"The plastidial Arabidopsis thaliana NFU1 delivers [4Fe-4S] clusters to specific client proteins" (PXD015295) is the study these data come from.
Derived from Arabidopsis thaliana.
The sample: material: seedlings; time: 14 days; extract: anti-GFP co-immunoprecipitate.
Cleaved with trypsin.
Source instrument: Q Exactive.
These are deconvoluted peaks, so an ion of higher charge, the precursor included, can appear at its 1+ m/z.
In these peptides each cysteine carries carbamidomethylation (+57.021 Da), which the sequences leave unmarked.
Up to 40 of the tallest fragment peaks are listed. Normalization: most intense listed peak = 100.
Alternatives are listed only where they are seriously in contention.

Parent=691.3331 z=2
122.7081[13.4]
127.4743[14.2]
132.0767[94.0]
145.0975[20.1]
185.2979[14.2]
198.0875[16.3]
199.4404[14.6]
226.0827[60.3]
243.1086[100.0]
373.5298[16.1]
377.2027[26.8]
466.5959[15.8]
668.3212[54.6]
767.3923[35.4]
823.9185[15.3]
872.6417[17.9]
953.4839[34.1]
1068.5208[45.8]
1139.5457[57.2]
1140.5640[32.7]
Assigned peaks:
377.20  y3 +TEK
668.32  y5 +YQ
767.39  y6 +V
953.48  y8 +SV
1068.52  y9 +D
1139.55  y10 +A
243.11  b2 +NQ
226.08  b2-NH3
Candidates:
* NQADSVVYQTEK, 99%
Elemental formula: C58H92N16O23 | Calculated monoisotopic mass: 1380.6521 Da | Neutral mass: 1380.652 Da | Order taken from the database: N1-Q2, S5-V6, Y8-Q9, T10-K12